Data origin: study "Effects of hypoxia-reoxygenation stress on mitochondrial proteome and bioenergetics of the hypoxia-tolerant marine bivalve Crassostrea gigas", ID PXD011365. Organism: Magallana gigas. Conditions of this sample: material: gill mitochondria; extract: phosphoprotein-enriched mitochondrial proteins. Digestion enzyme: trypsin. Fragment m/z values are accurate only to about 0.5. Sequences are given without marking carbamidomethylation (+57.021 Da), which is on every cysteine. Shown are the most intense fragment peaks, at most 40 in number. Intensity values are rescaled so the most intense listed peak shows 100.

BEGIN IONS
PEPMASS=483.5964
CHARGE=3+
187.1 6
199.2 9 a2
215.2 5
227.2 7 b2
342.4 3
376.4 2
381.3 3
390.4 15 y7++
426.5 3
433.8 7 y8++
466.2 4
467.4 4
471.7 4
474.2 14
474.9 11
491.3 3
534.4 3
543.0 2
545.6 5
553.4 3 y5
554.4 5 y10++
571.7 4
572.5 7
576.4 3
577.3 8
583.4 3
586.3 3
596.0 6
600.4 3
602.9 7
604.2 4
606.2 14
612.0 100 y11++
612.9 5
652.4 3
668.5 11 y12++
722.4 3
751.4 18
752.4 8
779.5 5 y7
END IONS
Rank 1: LLDQISPETAPHK (0.99)
Modified residues: none
Intensity explained: 49%
Neutral mass: 1447.767 Da